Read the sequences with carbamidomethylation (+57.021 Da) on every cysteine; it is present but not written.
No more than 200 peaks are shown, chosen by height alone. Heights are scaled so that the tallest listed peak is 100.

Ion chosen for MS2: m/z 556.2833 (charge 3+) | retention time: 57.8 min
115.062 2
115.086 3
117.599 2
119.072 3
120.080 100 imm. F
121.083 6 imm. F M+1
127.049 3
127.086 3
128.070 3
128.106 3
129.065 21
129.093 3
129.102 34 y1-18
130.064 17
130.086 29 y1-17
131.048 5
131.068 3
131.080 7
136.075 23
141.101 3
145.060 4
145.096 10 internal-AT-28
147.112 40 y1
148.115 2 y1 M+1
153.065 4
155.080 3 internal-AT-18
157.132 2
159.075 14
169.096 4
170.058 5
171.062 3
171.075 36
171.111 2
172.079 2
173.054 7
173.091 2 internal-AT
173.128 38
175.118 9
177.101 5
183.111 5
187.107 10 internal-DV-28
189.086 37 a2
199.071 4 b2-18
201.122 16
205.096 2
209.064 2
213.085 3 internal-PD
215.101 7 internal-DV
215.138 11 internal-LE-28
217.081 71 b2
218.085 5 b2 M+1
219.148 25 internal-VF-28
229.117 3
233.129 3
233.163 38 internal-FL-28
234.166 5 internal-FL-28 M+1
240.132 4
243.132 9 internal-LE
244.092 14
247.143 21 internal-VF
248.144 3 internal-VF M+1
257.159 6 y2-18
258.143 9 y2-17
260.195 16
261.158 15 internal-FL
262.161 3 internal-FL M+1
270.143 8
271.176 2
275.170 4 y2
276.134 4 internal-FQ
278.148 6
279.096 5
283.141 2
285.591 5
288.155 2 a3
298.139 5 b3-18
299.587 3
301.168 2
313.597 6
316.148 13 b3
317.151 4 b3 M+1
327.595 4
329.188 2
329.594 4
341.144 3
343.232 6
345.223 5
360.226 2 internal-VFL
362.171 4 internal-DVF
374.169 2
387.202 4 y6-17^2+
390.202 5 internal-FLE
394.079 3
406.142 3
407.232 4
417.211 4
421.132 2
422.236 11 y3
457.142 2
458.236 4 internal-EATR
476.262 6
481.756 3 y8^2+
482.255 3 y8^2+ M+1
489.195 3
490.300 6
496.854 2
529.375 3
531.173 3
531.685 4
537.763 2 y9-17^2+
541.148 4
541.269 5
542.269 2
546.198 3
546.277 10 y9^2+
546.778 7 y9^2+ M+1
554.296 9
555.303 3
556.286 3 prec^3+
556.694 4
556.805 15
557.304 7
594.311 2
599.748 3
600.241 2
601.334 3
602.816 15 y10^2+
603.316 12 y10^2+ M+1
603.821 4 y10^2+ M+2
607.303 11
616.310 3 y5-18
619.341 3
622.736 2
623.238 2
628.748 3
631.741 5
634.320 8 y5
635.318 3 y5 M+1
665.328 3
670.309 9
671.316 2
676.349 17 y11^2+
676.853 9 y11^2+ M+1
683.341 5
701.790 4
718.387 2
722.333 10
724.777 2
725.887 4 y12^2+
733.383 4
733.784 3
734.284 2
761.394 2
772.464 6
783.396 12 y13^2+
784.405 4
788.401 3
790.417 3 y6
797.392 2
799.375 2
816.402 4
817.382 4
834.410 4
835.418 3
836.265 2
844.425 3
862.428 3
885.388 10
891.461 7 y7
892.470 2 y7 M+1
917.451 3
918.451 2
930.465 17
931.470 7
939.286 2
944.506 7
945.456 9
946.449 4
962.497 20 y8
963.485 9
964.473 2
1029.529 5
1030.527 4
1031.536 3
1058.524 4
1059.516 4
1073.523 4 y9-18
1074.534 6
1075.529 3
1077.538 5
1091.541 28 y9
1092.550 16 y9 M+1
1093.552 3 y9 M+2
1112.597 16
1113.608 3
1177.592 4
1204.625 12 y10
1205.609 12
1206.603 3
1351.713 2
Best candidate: TDVFLEATRPDFQK
Certainty: almost certain, 99%
Competing matches: n/a
Modifications: none | Calculated monoisotopic mass: 1665.8362 Da | Error: -4.9 ppm | Explained intensity: 51% | Cleavages seen: 12 of 13 | Protein match: Protein TolB (tolB, A0A0K2GGW8) | Protein positions: 26-39 | Organism: Nitrospira moscoviensis | Residues whose order the peaks leave open: P10-D11

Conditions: Taxon: Nitrospira moscoviensis. Sample details: run type: fraction series; strain: M-1; genome: NZ_CP011801.1; material: cells; medium: NOB mineral salts medium with nitrite; setting: membrane bioreactor, steady state; extract: soluble protein fraction, high pH reversed-phase fractionated; fraction: high pH fraction 4. The digesting enzyme was trypsin. Instrument of acquisition: Q Exactive.